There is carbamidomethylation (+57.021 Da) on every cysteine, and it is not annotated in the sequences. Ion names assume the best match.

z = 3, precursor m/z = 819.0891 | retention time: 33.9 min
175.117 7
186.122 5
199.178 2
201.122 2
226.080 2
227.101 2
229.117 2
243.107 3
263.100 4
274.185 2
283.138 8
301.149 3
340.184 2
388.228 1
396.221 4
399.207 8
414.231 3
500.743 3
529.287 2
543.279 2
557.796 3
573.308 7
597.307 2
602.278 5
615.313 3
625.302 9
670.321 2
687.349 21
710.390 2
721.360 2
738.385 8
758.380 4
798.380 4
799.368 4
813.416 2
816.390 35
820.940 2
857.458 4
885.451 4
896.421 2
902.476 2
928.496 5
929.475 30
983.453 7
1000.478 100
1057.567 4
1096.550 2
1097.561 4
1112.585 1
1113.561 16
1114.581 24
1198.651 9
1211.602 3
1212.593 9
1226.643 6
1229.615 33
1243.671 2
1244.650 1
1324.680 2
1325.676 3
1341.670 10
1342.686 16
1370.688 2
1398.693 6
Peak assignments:
* 175.12 = y1
* 186.12 = internal GK
* 201.12 = internal DI-CO
* 226.08 = b2-NH3
* 227.10 = internal PE
* 229.12 = internal DI
* 243.11 = b2
* 263.10 = internal FD
* 274.19 = y2
* 301.15 = internal N(deam)GK
* 340.18 = internal PEL
* 388.23 = y3
* 399.21 = b3
* 414.23 = internal LN(deam)GK
* 500.74 = b8^2
* 529.29 = y9^2
* 557.80 = y10^2
* 573.31 = y5
* 597.31 = a5
* 602.28 = internal PELFD
* 615.31 = y11^2
* 625.30 = b5
* 670.32 = y6-NH3
* 687.35 = y6
* 710.39 = a6
* 721.36 = b6-NH3
* 738.39 = b6
* 798.38 = y7-H2O
* 799.37 = y7-NH3
* 813.42 = precursor-NH3^3
* 816.39 = y7
* 857.46 = a7
* 885.45 = b7
* 929.48 = y8
* 983.45 = b8-NH3
* 1000.48 = b8
* 1057.57 = y9
* 1097.56 = y10-NH3
* 1113.56 = b9
* 1114.58 = y10
* 1198.65 = a10
* 1211.60 = y11-H2O
* 1212.59 = y11-NH3
* 1226.64 = b10
* 1229.62 = y11
* 1324.68 = y12-H2O
* 1325.68 = y12-NH3
* 1341.67 = b11
* 1370.69 = a12
* 1398.69 = b12
Rank 1: NQRPELFDILN(deam)GKIENGQNVR
Confidence in the match: very strong, 99%
Calculated monoisotopic mass: 2454.2615 Da | Precursor error: -6.5 ppm | Intensity explained: 89% | Bond coverage: 17 of 20 | Protein match: Sulfate adenylyltransferase subunit 2 (Fjoh_1502, A5FJT4) | Measured neutral mass: 2454.245 Da

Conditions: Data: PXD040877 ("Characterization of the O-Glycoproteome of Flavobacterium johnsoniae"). The sample originates from Flavobacterium johnsoniae UW101. Conditions of this sample: strain: UW101; material: soluble fraction; extract: SDS-PAGE gel bands, trypsin digest. Digested with trypsin. Run on Orbitrap Fusion Lumos.